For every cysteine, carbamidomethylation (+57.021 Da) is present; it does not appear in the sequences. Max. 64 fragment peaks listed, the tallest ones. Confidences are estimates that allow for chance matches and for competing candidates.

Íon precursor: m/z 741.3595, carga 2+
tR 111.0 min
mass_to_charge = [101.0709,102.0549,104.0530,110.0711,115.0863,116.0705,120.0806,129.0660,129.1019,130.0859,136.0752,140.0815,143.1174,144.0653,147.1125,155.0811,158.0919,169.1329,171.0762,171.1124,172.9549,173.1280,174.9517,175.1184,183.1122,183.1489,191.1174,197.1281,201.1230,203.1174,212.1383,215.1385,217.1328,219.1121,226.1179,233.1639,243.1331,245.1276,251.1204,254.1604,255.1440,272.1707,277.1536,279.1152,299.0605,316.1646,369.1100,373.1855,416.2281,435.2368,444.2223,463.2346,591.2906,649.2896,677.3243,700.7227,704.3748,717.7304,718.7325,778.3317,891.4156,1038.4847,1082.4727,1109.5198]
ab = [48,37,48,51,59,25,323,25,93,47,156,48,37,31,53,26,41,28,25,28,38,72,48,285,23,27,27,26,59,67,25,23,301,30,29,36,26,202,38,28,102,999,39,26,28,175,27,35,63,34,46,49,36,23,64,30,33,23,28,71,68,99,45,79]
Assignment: GAPFAFIEFDDPR
Chance of being right: 99%
Formula: C70H96N16O20; Precursor mass error: +3.9 ppm; Intensity explained: 69%; Bonds covered: 9 of 12
Peak labels: 101.0709 is a2, 102.0549 is immonium E, 120.0806 is immonium F, 129.0660 is b2, 158.0919 is y1-NH3, 175.1184 is y1, 191.1174 is int FA-CO, 215.1385 is int IE-CO, 217.1328 is int PF-CO, 219.1121 is int FA, 226.1179 is b3, 243.1331 is int IE, 245.1276 is int PF, 254.1604 is y2-H2O, 255.1440 is y2-NH3, 272.1707 is y2, 316.1646 is int APF, 373.1855 is b4, 416.2281 is a5, 444.2223 is b5, 463.2346 is int PFAF, 591.2906 is b6, 649.2896 is y5, 677.3243 is y11^2+, 704.3748 is b7, 778.3317 is y6, 891.4156 is y7, 1038.4847 is y8, 1109.5198 is y9

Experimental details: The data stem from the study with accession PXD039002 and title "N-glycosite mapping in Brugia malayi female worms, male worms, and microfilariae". The analysed material came from Brugia malayi. Proteolytic enzyme: trypsin. Spectra were recorded on Q Exactive using HCD fragmentation.